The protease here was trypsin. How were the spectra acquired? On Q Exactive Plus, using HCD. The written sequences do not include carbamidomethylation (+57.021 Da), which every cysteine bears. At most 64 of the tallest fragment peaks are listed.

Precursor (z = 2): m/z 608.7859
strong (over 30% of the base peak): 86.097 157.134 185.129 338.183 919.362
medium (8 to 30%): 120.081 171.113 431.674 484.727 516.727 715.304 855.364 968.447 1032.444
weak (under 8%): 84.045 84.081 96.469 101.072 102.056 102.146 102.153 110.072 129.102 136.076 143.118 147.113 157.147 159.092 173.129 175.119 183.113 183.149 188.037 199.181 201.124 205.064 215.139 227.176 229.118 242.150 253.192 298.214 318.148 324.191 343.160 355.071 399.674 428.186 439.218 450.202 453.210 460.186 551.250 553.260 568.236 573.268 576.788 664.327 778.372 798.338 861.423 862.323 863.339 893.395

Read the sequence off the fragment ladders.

The 2+ precursor at m/z 608.7859 corresponds to a neutral mass of 1215.557 Da.

From a start of water plus a proton (19.018), the y ions read from the C-terminal end:
y1 175.119: +156.101 = R
y2 338.183: +163.064 = Y
y3 453.210: +115.027 = D
y4 568.236: +115.026 = D
y5 715.304: +147.068 = F
y7 919.362: +204.058 = a gap (could be G + M(+15.99), in either order)
y8 1032.444: +113.082 = L/I
Step from the last y ion to MH+: 184.12 = a gap (could be A + L/I, in either order)

The b series goes from the N-terminus, and its starting value is a proton (1.007):
b2 185.129: +184.122 = a gap (could be A + L/I, in either order)
b3 298.214: +113.085 = L/I

So far the sequence reads {184.122}L{204.058}FDDYR, with masses in place of the unread parts. Leu and Ile weigh the same, so both are written L.

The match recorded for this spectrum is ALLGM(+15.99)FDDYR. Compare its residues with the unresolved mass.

AL weighs 184.121, for the gap of 184.122.
GM(+15.99) weighs 204.057, for the gap of 204.058.
The peptide's calculated mass is 1215.559 Da.

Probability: 0.99
Ions assigned:
imm. L/I	86.097
a2	157.134
b2	185.129
y7	919.362
y2	338.183
y7-CH4SO	855.364
y8	1032.444
y5	715.304
y8(2+)	516.727
y8-CH4SO	968.447
y8-CH4SO(2+)	484.727
y6(2+)	431.674
imm. F	120.081
internal-LG	171.113
y1	175.119
y4	568.236
internal-LL-CO	199.181
y3	453.210
b3	298.214
imm. Y	136.076
y7(2+)	460.186
internal-LG-CO	143.118
y7-CH4SO(2+)	428.186
y6-CH4SO(2+)	399.674
y6-CH4SO	798.338
internal-GM(+15.99)	205.064
prec-CH4SO(2+)	576.788
y9(2+)	573.268
internal-LL	227.176
internal-LGM(+15.99)	318.148